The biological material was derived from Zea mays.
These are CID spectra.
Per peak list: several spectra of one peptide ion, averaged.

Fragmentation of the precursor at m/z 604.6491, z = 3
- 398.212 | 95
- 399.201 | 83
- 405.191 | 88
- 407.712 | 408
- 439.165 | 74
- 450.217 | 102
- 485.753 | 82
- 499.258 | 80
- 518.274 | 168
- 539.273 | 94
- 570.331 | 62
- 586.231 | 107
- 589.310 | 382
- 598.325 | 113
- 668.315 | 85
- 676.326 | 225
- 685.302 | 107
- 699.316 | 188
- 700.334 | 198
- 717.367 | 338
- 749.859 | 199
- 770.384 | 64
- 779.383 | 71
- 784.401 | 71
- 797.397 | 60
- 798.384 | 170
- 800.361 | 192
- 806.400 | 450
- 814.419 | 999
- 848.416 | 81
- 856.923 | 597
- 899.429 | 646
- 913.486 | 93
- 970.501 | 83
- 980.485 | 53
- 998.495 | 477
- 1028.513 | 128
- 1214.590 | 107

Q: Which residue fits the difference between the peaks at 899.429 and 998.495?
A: The gap comes to 99.066. The residue that fits is valine (V), residue mass 99.068.

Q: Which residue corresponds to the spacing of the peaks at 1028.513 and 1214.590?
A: The observed gap, 186.077, agrees with the residue mass of tryptophan (W), 186.079.

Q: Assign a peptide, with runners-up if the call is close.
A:
* VTIFHWDVPQALEEK (99%)

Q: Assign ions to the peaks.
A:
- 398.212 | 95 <int. IFH>
- 399.201 | 83 <y(7)-NH3(2+)>
- 405.191 | 88 <y(3)>
- 407.712 | 408 <y(7)(2+)>
- 439.165 | 74 <int. HWD>
- 450.217 | 102 <b(7)(2+)>
- 485.753 | 82 <unknown>
- 499.258 | 80 <int. TIFH>
- 518.274 | 168 <y(4)>
- 539.273 | 94 <b(9)-H2O(2+)>
- 570.331 | 62 <a(5)>
- 586.231 | 107 <int. FHWD>
- 589.310 | 382 <y(5)>
- 598.325 | 113 <b(5)>
- 668.315 | 85 <int. PQALEE>
- 676.326 | 225 <y(11)(2+)>
- 685.302 | 107 <unknown>
- 699.316 | 188 <unknown>
- 700.334 | 198 <y(6)-NH3>
- 717.367 | 338 <y(6)>
- 749.859 | 199 <y(12)(2+)>
- 770.384 | 64 <unknown>
- 779.383 | 71 <unknown>
- 784.401 | 71 <b(6)>
- 797.397 | 60 <y(7)-NH3>
- 798.384 | 170 <unknown>
- 800.361 | 192 <unknown>
- 806.400 | 450 <y(13)(2+)>
- 814.419 | 999 <y(7)>
- 848.416 | 81 <y(14)-NH3(2+)>
- 856.923 | 597 <y(14)(2+)>
- 899.429 | 646 <b(7)>
- 913.486 | 93 <y(8)>
- 970.501 | 83 <a(8)>
- 980.485 | 53 <b(8)-H2O>
- 998.495 | 477 <b(8)>
- 1028.513 | 128 <y(9)>
- 1214.590 | 107 <y(10)>

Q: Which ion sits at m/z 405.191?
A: That's y(3) at m/z 405.191, in other words the last 3 residues (EEK), charge 1+.

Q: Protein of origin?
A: 4-hydroxy-7-methoxy-3-oxo-3,4-dihydro-2H-1,4-benzoxazin-2-yl glucoside beta-D-glucosidase 1, chloroplastic (GLU1, P49235), residues 192 to 206; number of other genes with the same peptide: 1.

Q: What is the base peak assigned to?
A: At m/z 814.419 the ion is y(7), which denotes the last 7 residues (PQALEEK), charge 1+.